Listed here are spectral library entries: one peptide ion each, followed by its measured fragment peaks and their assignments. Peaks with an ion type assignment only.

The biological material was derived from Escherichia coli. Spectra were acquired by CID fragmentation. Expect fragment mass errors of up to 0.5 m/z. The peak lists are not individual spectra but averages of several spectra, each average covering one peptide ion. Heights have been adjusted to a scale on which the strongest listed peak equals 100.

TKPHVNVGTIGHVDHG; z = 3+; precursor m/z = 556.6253
212.20:2 "b2-H2O"
230.30:5 "b2"
480.50:27 "y14 3+"
515.20:2 "b10-H2O 2+"
524.30:3 "b10 2+"
603.00:4 "y12 2+"
621.20:8 "y6"
622.20:3 "y6 iso1"
711.00:23 "y14-H2O 2+"
719.80:100 "y14 2+"
892.30:3 "y9"
893.30:1 "y9 iso1"
Estimated confidence: 0.99

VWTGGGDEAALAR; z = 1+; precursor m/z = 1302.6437
501.30:29 "y5 or b5"
612.30:15 "y6-H2O"
613.30:6 "y6-H2O iso1"
630.30:100 "y6"
631.30:17 "y6 iso1"
916.40:12 "y10 or a10"
926.40:6 "b10-H2O"
927.40:3 "b10-H2O iso1"
1017.60:10 "y11"
1018.50:4 "y11 iso1"
1284.50:68 "p-H2O"
Estimated confidence: 0.99

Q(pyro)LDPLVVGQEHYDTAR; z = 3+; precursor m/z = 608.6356
347.30:19 "y3"
381.60:10 "y6 2+"
437.20:4 "b4"
462.20:10 "y4"
538.90:20 "y9 2+"
588.30:25 "y10 2+"
591.20:11 "b11-H2O 2+"
600.00:12 "b11 2+"
625.20:15 "y5"
626.30:5 "y5 iso1"
637.90:12 "y11 2+"
694.50:4 "y12 2+"
739.50:9 "b13 2+"
743.00:100 "y13 2+"
762.20:15 "y6"
763.30:6 "y6 iso1"
800.50:48 "y14 2+"
891.30:7 "y7"
892.30:3 "y7 iso1"
1076.40:15 "y9"
1077.30:7 "y9 iso1"
1175.30:9 "y10"
1176.30:4 "y10 iso1"
Estimated confidence: 0.99